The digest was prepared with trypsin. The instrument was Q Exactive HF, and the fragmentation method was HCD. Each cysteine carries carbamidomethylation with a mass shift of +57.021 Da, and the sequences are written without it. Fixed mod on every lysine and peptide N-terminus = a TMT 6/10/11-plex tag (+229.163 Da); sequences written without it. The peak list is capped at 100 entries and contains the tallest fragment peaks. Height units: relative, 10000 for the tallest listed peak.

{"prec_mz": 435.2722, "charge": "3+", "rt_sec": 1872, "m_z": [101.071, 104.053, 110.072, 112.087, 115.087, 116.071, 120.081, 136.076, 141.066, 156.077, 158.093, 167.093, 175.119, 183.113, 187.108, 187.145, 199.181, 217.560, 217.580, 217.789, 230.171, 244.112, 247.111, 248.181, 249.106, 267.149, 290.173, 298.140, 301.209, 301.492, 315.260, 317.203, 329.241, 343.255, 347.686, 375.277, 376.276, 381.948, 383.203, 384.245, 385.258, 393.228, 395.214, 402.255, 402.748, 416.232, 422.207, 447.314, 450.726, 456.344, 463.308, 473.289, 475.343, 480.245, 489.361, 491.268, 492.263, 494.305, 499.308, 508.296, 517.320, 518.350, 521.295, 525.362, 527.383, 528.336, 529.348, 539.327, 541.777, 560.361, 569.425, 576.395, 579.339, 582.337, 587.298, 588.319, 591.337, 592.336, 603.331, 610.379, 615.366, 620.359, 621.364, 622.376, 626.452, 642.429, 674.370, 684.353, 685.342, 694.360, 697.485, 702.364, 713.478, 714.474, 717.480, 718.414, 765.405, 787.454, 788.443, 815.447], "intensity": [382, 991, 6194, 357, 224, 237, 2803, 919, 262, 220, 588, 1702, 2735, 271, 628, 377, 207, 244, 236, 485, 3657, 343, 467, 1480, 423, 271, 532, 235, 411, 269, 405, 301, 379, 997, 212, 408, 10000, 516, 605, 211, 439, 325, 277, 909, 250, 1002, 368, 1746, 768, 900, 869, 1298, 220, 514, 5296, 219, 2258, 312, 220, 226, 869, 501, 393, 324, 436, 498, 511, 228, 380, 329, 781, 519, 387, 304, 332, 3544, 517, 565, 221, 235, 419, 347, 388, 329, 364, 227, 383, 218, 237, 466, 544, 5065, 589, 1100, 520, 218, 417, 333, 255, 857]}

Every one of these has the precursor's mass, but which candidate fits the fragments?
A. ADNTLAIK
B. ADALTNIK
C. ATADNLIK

The answer is C. b and y ions matched: 5 for A, 5 for B and 8 for C.

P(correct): 0.99
Annotated peaks:
230.171: tag ion
301.209: b1
376.276: y1
384.245: b2-H2O
402.255: b2
473.289: b3
489.361: y2
588.319: b4
674.370: a5
684.353: b5-H2O
685.342: b5-NH3
702.364: b5
787.454: a6
815.447: b6